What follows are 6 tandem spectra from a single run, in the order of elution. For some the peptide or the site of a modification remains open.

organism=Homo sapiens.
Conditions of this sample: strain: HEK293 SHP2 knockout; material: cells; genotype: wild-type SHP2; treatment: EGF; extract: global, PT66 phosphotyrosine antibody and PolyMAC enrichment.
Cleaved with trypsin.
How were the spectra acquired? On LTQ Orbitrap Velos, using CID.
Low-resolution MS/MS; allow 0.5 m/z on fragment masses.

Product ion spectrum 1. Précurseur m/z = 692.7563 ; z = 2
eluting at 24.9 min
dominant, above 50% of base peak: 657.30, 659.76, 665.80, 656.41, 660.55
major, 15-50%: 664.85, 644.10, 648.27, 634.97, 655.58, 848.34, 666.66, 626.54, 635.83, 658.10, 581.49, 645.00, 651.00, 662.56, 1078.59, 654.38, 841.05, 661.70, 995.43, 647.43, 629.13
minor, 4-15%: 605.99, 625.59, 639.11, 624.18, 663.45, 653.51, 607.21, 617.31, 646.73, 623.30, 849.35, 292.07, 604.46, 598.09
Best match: AHT[Phospho]FSAQS[Phospho]GYR
Probability: 0.55
Next best: AHT[Phospho]FSAQSGY[Phospho]R - 0.30; AHTFSAQS[Phospho]GY[Phospho]R - 0.05
Too few site-determining ions to place the modification firmly.
Annotated peaks, taking the likeliest candidate: 848.34: y(7) | 995.43: y(8) | 657.30: y(10)++ | 624.18: b(5) | 1078.59: y(9)-H3PO4 | 292.07: b(3)-H3PO4 | 644.10: parent-H3PO4++ | 849.35: y(7) 13C

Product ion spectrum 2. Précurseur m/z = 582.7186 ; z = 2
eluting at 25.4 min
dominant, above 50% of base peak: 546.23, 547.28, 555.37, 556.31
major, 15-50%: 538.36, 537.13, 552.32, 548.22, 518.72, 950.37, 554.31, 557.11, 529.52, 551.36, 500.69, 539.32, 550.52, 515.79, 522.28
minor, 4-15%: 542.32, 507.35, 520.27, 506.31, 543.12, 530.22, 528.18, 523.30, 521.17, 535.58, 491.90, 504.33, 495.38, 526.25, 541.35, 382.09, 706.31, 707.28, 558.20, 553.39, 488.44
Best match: DVDEAY[Phospho]MNK
Probability: 0.90
Explained intensity: 5%
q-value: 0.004
Annotated peaks: 706.31: y(5) | 950.37: y(7) | 530.22: b(5)

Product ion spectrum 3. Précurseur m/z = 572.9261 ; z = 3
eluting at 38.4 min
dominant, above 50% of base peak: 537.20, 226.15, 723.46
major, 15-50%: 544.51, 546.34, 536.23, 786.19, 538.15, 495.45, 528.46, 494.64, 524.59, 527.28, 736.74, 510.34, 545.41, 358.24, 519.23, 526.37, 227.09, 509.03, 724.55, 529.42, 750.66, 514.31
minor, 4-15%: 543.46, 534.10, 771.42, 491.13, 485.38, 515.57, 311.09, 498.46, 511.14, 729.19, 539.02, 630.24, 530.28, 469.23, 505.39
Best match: DGVY[Phospho]DVPLHNPPDAK
Probability: 0.99
Explained intensity: 24%
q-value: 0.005
Annotated peaks: 527.28: y(5) | 494.64: y(9)++ | 544.51: y(10)++ | 723.46: y(12)++ | 630.24: b(5) | 729.19: b(6) | 750.66: b(13)++ | 786.19: b(14)++

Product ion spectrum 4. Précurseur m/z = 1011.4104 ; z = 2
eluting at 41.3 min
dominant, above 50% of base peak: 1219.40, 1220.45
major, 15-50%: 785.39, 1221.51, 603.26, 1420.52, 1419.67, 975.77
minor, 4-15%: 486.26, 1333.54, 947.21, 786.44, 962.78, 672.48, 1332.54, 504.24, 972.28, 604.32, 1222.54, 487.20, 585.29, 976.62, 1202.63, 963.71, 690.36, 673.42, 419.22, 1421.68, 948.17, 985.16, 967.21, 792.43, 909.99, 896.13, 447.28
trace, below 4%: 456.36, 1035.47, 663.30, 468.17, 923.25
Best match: [Acetyl]-STDTGVSLPSY[Phospho]EEDQGSK
Probability: 0.98
Explained intensity: 63%
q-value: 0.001
Annotated peaks: 663.30: y(6) | 792.43: y(7) | 1035.47: y(8) | 1219.40: y(10) | 1332.54: y(11) | 1419.67: y(12) | 947.21: y(17)++ | 447.28: b(4) | 504.24: b(5) | 603.26: b(6) | 690.36: b(7) | 486.26: b(5)-H2O | 585.29: b(6)-H2O | 785.39: b(8)-H2O | 604.32: b(6) 13C | 786.44: b(8)-H2O 13C | 1220.45: y(10) 13C

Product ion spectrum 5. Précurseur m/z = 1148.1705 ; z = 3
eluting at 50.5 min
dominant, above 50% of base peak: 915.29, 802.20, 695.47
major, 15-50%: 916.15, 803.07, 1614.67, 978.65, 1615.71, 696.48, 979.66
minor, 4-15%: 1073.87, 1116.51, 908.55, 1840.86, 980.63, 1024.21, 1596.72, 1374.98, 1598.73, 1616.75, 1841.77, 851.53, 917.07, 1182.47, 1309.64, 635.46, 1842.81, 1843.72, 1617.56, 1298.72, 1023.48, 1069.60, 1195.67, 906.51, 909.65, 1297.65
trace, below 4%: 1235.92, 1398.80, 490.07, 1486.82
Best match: DPDSNPY[Phospho]SLLDTSEPEPPVDSEPGEPPPASAR
Probability: 0.85
Explained intensity: 61%
Annotated peaks: 695.47: y(7) | 978.65: y(10) | 490.07: y(10)++ | 1309.64: y(13) | 802.20: y(16)++ | 915.29: y(18)++ | 1073.87: y(21)++ | 1069.60: b(9) | 1182.47: b(10) | 1297.65: b(11) | 1398.80: b(12) | 1614.67: b(14) | 1840.86: b(16) | 1596.72: b(14)-H2O | 696.48: y(7) 13C | 1841.77: b(16) 13C

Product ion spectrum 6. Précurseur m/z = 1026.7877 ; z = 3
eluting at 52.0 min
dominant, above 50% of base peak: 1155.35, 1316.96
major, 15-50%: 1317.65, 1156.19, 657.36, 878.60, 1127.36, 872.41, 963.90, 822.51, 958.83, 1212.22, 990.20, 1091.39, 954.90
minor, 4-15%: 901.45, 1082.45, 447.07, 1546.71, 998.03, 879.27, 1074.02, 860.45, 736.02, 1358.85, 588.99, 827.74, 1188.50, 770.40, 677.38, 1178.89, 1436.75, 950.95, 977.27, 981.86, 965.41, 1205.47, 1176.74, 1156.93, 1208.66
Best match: [Acetyl]-M[Oxidation]QEPLLGAEGPDY[Phospho]DTFPEKPPPSPGDR
Probability: 0.80
Next best: [Acetyl]-M[Oxidation]QEPLLGAEGPDYDT[Phospho]FPEKPPPSPGDR - 0.10
Too few site-determining ions to place the modification firmly.
Annotated peaks, taking the likeliest candidate: 822.51: y(8) | 1176.74: y(11) | 998.03: y(17)++ | 1091.39: y(19)++ | 1155.35: y(21)++ | 1316.96: y(24)++ | 963.90: y(26)+++ | 447.07: b(3) | 657.36: b(5) | 878.60: b(15)++ | 827.74: b(14)++ or b(7)